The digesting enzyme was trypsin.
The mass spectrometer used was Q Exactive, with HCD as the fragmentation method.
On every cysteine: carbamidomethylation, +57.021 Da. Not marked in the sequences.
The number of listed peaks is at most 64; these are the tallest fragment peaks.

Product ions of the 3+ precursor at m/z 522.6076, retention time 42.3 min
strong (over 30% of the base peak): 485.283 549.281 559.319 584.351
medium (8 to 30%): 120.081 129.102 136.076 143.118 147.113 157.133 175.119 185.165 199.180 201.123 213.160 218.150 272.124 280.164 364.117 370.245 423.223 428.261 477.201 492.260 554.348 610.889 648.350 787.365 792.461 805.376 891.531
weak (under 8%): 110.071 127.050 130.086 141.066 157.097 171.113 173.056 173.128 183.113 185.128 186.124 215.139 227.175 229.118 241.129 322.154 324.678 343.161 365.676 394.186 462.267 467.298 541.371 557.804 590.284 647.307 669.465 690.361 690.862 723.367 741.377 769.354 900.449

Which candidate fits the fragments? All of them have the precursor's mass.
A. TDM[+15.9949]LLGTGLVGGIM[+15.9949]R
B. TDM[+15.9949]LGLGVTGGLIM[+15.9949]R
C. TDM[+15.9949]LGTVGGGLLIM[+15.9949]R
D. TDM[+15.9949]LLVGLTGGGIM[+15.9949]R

Answer A: TDM[+15.9949]LLGTGLVGGIM[+15.9949]R.

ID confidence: 99%
Peak annotations: y(1) at 175.119, y(2) at 322.154, y(6)(2+) at 324.678, b(3) at 364.117, y(4)-CH4SO at 428.261, b(4) at 477.201, y(5)-CH4SO at 485.283, y(4) at 492.260, y(5) at 549.281, y(6)-CH4SO at 584.351, b(5) at 590.284, b(6) at 647.307, y(6) at 648.350, b(8)-CH4SO at 741.377, b(8)-H2O at 787.365, b(8) at 805.376, b(9)-H2O at 900.449